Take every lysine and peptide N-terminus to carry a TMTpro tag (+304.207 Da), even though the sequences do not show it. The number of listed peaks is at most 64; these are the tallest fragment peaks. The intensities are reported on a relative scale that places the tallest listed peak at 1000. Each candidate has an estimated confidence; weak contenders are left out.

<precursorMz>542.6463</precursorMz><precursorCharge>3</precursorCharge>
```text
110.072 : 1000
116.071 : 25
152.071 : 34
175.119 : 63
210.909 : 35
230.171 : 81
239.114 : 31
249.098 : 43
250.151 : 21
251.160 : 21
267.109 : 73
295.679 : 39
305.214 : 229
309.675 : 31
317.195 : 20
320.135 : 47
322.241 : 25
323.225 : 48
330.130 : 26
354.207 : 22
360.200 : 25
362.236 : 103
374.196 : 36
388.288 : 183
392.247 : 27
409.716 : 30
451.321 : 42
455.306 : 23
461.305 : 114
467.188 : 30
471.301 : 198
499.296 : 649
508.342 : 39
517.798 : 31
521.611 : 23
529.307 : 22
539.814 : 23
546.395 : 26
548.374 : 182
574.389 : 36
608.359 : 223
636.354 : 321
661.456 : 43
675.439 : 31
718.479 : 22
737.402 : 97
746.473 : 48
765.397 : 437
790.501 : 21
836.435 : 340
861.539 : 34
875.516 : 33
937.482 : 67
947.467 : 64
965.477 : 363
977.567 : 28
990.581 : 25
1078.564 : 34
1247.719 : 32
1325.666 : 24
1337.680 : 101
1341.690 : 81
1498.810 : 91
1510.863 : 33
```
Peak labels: [(110.072, "immonium H"), (116.071, "y1"), (239.114, "internal HE-CO"), (249.098, "internal HE-H2O"), (250.151, "b2 2+"), (267.109, "internal HE"), (305.214, "intact tag"), (309.675, "b3-H2O 2+"), (330.130, "internal EAE"), (362.236, "b1"), (374.196, "b4-H2O 2+"), (409.716, "b5-H2O 2+"), (467.188, "internal HEAE"), (471.301, "a2"), (499.296, "b2"), (546.395, "internal IK"), (548.374, "y2"), (608.359, "a3"), (636.354, "b3"), (661.456, "y3"), (675.439, "internal EIK"), (737.402, "a4"), (746.473, "internal AEIK"), (765.397, "b4"), (790.501, "y4"), (836.435, "b5"), (861.539, "y5"), (937.482, "a6"), (947.467, "b6-H2O"), (965.477, "b6"), (990.581, "y6"), (1078.564, "b7"), (1510.863, "b8")]
Ranking:
  GHHEAEIKP | low
  GHHEAELKP | low
The I/L forms fit the peaks equally well.

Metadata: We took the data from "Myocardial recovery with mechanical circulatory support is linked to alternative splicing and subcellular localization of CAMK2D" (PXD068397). The sample under study is from Homo sapiens. Digest: trypsin. The instrument was Q Exactive HF-X. Peaks come from MaxQuant's processed lists, in which most multiply charged fragments are given as 1+.